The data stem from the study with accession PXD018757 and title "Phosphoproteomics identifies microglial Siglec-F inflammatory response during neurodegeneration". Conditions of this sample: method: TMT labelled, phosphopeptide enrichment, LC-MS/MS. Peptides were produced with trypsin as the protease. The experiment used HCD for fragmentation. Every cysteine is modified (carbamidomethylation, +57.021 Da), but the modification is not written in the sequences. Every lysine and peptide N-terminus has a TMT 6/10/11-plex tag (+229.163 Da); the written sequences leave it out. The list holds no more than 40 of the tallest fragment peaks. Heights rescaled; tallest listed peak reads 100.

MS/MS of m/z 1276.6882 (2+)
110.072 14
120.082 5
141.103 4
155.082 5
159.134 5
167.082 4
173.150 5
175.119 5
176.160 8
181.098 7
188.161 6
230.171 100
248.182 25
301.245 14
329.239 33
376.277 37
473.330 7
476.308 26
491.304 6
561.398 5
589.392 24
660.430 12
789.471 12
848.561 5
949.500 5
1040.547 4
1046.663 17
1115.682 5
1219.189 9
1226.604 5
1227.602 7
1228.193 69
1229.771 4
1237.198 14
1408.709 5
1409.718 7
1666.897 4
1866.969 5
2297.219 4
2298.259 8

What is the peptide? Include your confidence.
VFLAECYNLS(ph)PTKDK (confidence 99%)

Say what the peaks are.
120.082 → immonium F
230.171 → tag ion
301.245 → a1
329.239 → b1
376.277 → y1
476.308 → b2
491.304 → y2
561.398 → a3
589.392 → b3
660.430 → b4
789.471 → b5
848.561 → y3
949.500 → b6
1046.663 → y5
1115.682 → y6-H3PO4
1226.604 → b8
1227.602 → b8 iso1
1408.709 → b10-H3PO4
1409.718 → b10-H3PO4 iso1

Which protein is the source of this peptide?
NT-3 growth factor receptor (Ntrk3, Q6VNS1), residues 552 to 566.